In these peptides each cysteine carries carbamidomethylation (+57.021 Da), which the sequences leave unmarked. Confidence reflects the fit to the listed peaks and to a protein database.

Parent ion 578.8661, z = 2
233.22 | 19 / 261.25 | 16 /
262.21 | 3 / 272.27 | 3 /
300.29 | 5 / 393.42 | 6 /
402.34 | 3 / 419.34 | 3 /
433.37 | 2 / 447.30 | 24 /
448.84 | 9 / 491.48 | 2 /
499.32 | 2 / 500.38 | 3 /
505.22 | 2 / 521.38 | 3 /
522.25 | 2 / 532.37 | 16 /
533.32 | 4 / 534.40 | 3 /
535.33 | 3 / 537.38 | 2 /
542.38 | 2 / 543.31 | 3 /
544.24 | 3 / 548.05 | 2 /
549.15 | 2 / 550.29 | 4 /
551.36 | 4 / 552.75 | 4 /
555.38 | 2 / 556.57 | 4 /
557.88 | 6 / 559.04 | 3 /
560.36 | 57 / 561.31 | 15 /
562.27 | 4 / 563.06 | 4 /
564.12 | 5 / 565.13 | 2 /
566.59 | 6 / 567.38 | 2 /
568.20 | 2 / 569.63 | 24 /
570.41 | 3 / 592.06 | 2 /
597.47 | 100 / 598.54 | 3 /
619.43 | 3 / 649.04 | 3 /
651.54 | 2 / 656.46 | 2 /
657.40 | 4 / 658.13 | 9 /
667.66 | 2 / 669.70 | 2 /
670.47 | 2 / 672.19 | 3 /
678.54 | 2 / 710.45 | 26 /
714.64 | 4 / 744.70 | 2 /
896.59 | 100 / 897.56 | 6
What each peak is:
233.22  a2
261.25  b2
419.34  a3
447.30  b3
448.84  y7^2
500.38  y4
532.37  a4
542.38  b4-18
560.36  b4
561.31  b4 isotope
569.63  precursor-18^2
597.47  y5
598.54  y5 isotope
657.40  b5
710.45  y6
896.59  y7
897.56  y7 isotope
Putative IDs:
1. FIWIPVLLR (prob. 99%)
Modified residues: none
Monoisotopic mass: 1155.7168 Da
Precursor error: +0.7 ppm
Share of listed intensity explained: 74%
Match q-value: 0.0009
Residues whose order the peaks leave open: F1-I2, V6-R9

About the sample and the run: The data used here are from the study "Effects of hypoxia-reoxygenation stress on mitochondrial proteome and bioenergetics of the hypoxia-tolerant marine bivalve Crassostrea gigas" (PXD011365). The sample was sourced from Magallana gigas. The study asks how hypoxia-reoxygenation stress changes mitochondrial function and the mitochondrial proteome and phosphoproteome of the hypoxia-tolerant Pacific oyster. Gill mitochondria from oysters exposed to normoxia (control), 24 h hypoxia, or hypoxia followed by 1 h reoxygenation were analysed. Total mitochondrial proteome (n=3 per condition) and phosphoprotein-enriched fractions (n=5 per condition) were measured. The sample: material: gill mitochondria; extract: phosphoprotein-enriched mitochondrial proteins. Enzyme: trypsin. Fragment m/z values are accurate only to about 0.5.